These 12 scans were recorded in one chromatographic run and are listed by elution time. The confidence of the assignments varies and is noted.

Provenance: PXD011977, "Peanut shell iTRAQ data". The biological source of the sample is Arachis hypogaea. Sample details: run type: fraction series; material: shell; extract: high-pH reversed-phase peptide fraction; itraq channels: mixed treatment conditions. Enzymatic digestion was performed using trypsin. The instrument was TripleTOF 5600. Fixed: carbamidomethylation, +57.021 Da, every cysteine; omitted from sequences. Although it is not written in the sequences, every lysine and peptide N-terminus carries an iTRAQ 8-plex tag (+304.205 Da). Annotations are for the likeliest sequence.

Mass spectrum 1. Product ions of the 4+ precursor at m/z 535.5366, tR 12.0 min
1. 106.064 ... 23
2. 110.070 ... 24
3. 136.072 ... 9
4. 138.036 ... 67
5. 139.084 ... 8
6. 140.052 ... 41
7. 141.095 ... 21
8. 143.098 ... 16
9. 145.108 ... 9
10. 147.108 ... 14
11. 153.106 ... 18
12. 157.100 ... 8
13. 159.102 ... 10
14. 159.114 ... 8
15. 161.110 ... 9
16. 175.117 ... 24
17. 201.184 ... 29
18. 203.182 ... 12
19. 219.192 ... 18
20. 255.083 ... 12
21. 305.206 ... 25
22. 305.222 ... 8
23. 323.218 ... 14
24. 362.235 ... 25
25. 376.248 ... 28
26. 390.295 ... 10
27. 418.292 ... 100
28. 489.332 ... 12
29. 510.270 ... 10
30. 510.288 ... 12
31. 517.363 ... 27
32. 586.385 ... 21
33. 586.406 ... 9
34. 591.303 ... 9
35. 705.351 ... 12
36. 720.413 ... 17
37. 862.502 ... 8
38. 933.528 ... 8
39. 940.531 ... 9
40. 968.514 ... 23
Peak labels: 175.12 y1 +R | 510.27 y4 +PTH | 720.41 y6 +PI | 862.50 y8 +AA | 933.53 y9 +A | 362.24 b1 +G | 591.30 b3 +NN(deam) | 705.35 b4 +N | 110.07 imm(H)
Possible sequences: {"GNN(deam)NVTTTVAAAPIPTHR": "45%", "GN(deam)NNVTTTVAAAPIPTHR": "30%"}
Too few site-determining ions to place the modification firmly.

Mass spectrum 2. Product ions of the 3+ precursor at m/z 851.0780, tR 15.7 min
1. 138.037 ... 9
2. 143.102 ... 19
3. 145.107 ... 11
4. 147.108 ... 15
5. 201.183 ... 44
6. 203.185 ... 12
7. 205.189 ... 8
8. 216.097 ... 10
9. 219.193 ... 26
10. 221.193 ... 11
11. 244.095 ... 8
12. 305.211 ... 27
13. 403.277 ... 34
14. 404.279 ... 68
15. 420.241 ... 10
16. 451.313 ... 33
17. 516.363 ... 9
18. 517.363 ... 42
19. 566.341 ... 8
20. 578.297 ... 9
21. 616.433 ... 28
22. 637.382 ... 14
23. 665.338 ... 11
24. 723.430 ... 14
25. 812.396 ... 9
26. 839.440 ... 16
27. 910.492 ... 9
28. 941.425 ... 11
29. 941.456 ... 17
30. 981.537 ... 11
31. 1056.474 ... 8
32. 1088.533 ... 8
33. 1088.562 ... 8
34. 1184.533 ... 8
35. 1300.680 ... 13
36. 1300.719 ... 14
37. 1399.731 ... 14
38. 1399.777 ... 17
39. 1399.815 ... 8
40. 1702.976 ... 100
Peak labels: 451.31 y1 +K | 566.34 y2 +D | 637.38 y3 +A | 839.44 y5 +SD | 910.49 y6 +A | 420.24 b1 +D | 578.30 b3 +SA | 665.34 b4 +S | 812.40 b5 +F | 941.46 b6 +E | 1056.47 b7 +N(deam) | 1184.53 b8 +Q | 305.21 whole tag
Possible sequences: {"DSASFEN(deam)QLSQEASDADK": "98%"}
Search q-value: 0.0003

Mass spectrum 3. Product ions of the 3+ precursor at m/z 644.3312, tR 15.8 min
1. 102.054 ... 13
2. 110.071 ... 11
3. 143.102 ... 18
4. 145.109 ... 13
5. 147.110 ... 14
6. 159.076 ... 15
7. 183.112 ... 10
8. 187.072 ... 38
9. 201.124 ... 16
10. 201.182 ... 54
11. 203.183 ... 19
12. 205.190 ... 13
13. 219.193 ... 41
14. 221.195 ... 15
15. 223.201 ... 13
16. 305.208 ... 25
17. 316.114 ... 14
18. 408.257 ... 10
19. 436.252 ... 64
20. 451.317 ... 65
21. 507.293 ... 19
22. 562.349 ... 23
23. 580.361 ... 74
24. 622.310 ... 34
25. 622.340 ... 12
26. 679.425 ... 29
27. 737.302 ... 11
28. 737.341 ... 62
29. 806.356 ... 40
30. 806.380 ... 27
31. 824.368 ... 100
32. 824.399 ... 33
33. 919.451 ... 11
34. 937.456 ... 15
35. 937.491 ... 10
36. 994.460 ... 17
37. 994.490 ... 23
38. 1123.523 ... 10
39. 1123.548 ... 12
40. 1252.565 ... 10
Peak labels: 451.32 y1 +K | 580.36 y2 +E | 679.43 y3 +V | 436.25 b1 +M | 507.29 b2 +A | 622.31 b3 +N(deam) | 737.34 b4 +D | 824.37 b5 +S | 937.46 b6 +I | 994.49 b7 +G | 1123.52 b8 +E | 1252.57 b9 +E | 562.35 y2-H2O | 806.36 b5-H2O | 919.45 b6-H2O | 408.26 a1 | 159.08 int. AN(deam)-CO | 183.11 int. SI-H2O | 187.07 int. AN(deam) | 201.12 int. SI | 316.11 int. GEE | 102.05 imm(E)
Possible sequences: {"MAN(deam)DSIGEEVEK": "99%"}
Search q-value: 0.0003

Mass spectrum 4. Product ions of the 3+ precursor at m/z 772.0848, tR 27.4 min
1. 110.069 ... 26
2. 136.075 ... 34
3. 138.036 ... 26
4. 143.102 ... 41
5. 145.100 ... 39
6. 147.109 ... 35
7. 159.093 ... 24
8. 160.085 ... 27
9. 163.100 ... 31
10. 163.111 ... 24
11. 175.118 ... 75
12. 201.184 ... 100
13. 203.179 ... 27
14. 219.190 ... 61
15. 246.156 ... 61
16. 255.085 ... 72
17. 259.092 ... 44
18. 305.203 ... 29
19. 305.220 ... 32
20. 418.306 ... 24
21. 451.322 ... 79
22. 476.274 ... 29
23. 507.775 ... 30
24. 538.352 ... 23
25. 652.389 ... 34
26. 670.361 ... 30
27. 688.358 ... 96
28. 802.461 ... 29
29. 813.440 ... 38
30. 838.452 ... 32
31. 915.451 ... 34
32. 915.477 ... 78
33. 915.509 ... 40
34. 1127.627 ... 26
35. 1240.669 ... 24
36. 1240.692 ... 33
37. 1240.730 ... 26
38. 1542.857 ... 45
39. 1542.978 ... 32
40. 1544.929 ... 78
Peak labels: 538.35 y2 +SK | 652.39 y3 +N | 838.45 y5 +DA | 476.27 b2 +NG | 688.36 b4 +Q(-nh3)T | 915.48 b6 +LN | 1127.63 b8 +VL | 136.08 imm(Y)
Possible sequences: {"NGQ(-nh3)TLNVLVSYDANSK": "65%", "NGQTLN(-nh3)VLVSYDANSK": "5%"}
Too few site-determining ions to place the modification firmly.

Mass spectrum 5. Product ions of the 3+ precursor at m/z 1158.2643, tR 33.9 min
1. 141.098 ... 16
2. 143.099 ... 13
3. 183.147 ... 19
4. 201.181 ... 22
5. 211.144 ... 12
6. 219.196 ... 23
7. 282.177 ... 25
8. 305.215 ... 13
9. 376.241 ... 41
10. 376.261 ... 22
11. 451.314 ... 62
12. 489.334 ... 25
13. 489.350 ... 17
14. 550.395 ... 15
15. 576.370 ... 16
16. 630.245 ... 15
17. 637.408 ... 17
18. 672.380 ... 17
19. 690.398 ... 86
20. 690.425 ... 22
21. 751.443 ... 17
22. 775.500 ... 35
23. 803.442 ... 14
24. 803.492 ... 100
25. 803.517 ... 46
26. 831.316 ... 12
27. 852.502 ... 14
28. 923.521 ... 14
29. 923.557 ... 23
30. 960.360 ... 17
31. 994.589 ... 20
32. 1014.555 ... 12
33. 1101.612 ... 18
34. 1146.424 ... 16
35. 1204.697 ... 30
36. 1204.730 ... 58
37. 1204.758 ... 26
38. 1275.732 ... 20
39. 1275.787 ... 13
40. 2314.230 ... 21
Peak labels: 451.31 y1 +K | 550.40 y2 +V | 637.41 y3 +S | 376.24 y4²⁺ +N | 852.50 y5 +T | 923.56 y6 +A | 994.59 y7 +A | 1204.73 y9 +PL | 489.33 b2 +AL | 576.37 b3 +S | 690.40 b4 +N | 803.49 b5 +L | 1101.61 b9 | 775.50 a5 | 211.14 int. LP | 305.22 whole tag
Possible sequences: {"ALSNLPGGSSEDSNEADTFAPLAATNSVK picked at isotope +1": "85%", "ALSNLPGGSSEDSN(deam)EADTFAPLAATNSVK": "5%"}
The 1 Da shift has two readings: isotope or deamidation.
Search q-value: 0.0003
Protein match: Nucleoside phosphorylase domain-containing protein (Ahy_B10g104910, A0A444X6R9)
Protein's organism: Arachis hypogaea

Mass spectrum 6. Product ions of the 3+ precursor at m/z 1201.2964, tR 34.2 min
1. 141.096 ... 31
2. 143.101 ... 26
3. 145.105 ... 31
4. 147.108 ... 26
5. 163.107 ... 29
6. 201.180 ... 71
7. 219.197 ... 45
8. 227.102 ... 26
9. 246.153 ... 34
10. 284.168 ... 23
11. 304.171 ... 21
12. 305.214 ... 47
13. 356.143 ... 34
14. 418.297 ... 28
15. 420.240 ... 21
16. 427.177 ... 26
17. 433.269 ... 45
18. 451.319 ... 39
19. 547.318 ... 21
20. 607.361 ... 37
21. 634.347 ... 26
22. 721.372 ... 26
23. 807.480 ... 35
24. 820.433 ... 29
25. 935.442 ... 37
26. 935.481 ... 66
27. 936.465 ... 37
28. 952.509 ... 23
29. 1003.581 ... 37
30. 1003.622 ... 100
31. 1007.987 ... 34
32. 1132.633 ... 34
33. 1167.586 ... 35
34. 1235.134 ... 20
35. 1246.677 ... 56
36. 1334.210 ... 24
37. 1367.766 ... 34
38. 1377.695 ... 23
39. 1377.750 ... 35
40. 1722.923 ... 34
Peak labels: 607.36 y5 | 807.48 y7 +SL | 1003.58 y9 +PV | 1132.63 y10 +E | 1246.68 y11 +N | 1377.70 y12 +M | 433.27 b1 +Q | 547.32 b2 +N | 634.35 b3 +S | 721.37 b4 +S | 820.43 b5 +V | 935.48 b6 +D | 1367.77 b7 +K | 1722.92 b10 +PEE | 1235.13 b17²⁺ | 356.14 int. PEE | 305.21 whole tag
Possible sequences: {"QNSSVDKPEEATTVEMNEPVSLTFALR picked at isotope +1": "99%"}
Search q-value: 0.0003
Protein match: DNA sliding clamp PCNA (Ahy_A06g026732, A0A445CLH1)
Protein's organism: Arachis hypogaea

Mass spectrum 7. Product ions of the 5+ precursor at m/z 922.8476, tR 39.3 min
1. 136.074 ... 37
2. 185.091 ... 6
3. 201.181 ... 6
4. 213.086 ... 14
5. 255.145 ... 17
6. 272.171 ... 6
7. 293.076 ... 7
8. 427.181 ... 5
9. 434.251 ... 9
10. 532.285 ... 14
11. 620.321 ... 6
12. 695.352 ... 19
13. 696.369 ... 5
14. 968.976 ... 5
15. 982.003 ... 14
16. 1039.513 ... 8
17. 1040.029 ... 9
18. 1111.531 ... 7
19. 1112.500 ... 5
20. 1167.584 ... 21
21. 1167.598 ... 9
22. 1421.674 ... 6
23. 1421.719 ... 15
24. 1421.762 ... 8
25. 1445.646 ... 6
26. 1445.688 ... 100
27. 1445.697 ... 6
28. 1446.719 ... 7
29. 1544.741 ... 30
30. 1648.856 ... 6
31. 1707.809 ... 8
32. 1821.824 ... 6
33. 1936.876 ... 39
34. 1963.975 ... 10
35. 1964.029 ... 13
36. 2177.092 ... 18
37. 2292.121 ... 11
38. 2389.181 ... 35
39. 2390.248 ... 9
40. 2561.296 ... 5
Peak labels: 272.17 y2 +PR | 532.29 y4 +PY | 695.35 y5 +Y | 1112.50 y10 | 1421.72 y13 +PVL | 1648.86 y15 +AR | 982.00 y18²⁺ +NSL | 1039.51 y19²⁺ +D | 2177.09 y20 +V | 2292.12 y21 +D | 2389.18 y22 +P | 434.25 b1 +E | 620.32 b3 +AD | 1167.60 b7 | 1445.69 b9 +YD | 1544.74 b10 +V | 1707.81 b11 +Y | 1821.82 b12 +N | 1936.88 b13 +D | 255.15 y2-NH3 | 185.09 int. PD-CO | 213.09 int. PD | 427.18 int. PDVD | 136.07 imm(Y)
Possible sequences: {"EADRIYDYDVYNDLGNPDVDNSLARPVLGGSSEYPYPR picked at isotope +1": "80%", "EADRIYDYDVYNDLGN(deam)PDVDNSLARPVLGGSSEYPYPR": "15%"}
The 1 Da shift has two readings: isotope or deamidation.
Protein match: Lipoxygenase (Ahy_A09g045487, A0A445BMH5)
Protein's organism: Arachis hypogaea

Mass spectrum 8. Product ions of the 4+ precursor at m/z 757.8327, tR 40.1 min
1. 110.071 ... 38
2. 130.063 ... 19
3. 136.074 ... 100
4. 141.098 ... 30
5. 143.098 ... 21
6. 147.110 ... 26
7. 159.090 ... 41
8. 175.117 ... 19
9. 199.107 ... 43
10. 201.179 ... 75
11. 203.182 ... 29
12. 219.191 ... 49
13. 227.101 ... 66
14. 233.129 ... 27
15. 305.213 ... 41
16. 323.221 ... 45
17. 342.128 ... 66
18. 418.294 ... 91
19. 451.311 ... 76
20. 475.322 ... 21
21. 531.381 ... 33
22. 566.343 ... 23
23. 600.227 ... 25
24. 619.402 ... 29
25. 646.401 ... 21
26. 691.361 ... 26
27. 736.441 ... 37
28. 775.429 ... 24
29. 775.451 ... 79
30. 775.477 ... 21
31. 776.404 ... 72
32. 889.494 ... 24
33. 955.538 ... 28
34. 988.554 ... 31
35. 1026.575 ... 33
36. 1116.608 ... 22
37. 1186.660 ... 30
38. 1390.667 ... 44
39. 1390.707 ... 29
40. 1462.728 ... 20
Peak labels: 691.36 b3 +RDD | 1390.71 b9 | 136.07 imm(Y) | 159.09 imm(W) | 305.21 whole tag
Possible sequences: {"RDDGEWVLDAPEEEDMPVPEDYD picked at isotope +3": "30%"}

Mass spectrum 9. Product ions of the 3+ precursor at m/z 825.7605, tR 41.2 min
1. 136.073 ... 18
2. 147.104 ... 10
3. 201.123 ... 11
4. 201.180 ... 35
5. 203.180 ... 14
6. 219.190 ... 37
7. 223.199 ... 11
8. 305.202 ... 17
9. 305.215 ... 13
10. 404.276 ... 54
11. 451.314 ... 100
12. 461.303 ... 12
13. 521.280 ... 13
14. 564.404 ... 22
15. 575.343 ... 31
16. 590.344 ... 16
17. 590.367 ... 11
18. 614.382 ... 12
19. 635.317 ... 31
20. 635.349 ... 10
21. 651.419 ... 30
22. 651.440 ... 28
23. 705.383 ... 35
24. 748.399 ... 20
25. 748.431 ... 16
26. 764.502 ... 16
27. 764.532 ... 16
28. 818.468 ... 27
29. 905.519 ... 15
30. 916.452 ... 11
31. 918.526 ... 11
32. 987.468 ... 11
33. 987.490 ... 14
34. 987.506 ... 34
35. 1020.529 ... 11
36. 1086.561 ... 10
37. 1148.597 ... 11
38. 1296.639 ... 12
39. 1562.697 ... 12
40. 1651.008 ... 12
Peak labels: 451.31 y1 +K | 564.40 y2 +L | 651.44 y3 +S | 764.53 y4 +L | 404.28 b1 +V | 590.37 b2 +W | 705.38 b3 +D | 818.47 b4 +L | 905.52 b5 +S | 1020.53 b6 +D | 1148.60 b7 +Q | 1562.70 b11-NH3 | 201.12 int. LS | 305.22 whole tag
Possible sequences: {"VWDLSDQDNDSMLSLK picked at isotope +1": "90%", "VWDLSDQDN(deam)DSMLSLK": "5%"}
The 1 Da shift has two readings: isotope or deamidation.
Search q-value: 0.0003

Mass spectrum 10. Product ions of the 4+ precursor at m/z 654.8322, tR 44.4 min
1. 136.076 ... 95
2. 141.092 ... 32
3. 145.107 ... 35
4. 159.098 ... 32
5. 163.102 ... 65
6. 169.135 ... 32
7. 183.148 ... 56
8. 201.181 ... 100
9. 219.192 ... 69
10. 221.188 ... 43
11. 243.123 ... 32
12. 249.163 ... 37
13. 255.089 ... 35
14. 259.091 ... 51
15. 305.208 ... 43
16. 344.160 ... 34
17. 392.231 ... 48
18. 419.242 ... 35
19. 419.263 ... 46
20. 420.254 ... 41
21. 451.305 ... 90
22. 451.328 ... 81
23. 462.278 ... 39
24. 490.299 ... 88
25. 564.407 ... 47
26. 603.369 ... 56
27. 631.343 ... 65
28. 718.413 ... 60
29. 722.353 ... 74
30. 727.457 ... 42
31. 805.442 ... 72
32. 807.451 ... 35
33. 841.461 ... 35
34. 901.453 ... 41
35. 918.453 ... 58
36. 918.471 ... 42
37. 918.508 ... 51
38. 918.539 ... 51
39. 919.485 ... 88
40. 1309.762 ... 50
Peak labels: 722.35 y6 | 918.47 y8 +PV | 419.26 b1 +N | 490.30 b2 +A | 603.37 b3 +L | 718.41 b4 +D | 805.44 b5 +S | 918.51 b6 +L | 901.45 y8-NH3
Possible sequences: {"NALDSLQSAFSMQPVGSQFQR picked at isotope +1": "75%", "NALDSLQSAFSMQ(deam)PVGSQFQR": "5%"}
The 1 Da shift has two readings: isotope or deamidation.

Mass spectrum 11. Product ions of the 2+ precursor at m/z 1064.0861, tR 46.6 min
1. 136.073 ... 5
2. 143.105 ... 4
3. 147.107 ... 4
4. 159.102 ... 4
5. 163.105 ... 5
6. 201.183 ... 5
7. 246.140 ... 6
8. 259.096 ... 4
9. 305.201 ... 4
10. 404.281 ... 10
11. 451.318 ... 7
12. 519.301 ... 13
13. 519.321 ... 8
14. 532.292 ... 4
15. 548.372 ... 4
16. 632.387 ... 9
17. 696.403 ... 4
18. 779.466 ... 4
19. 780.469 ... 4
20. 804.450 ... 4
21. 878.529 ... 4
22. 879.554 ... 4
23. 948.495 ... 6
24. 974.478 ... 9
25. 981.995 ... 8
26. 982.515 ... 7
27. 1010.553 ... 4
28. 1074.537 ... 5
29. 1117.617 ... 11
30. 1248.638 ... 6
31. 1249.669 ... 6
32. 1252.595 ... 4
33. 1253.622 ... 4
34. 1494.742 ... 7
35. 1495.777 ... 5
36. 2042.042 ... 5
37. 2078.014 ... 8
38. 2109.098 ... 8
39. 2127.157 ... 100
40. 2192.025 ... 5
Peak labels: 1117.62 y13 | 1248.64 y14 +M | 404.28 b1 +V | 519.30 b2 +D | 632.39 b3 +I | 779.47 b4 +F | 878.53 b5 +V | 780.47 b4 M+1
Possible sequences: {"VDIFVMGIGSGGTVTGVGR picked at isotope +1": "90%"}
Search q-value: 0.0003

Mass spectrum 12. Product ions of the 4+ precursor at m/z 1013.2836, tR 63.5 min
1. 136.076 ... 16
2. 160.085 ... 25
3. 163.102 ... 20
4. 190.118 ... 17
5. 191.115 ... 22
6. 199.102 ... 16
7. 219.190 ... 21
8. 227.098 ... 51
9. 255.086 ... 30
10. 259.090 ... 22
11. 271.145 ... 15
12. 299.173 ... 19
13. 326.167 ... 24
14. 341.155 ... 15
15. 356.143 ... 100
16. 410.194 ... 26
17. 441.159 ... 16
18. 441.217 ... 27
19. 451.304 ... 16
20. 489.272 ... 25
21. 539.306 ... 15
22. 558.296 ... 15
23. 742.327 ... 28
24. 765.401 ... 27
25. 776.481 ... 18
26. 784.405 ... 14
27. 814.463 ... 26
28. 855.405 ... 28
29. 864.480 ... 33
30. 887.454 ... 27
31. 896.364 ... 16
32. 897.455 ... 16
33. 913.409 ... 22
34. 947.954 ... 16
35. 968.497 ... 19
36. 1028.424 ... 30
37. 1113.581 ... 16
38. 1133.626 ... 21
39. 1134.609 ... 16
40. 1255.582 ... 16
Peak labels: 441.22 y3 +HER | 742.33 y5 +WD | 1028.42 y8 +N(deam)GN | 947.95 y16²⁺ | 539.31 b2 +FS | 765.40 b4 +PE | 864.48 b5 +V | 896.36 y7-NH3 | 1133.63 b8-H2O | 299.17 int. QVA
Possible sequences: {"FSPEVISSVQVAAQVLPVPEVISDILN(deam)GNWDHER": "30%", "FSPEVISSVQVAAQVLPVPEVISDILNGN(deam)WDHER": "30%"}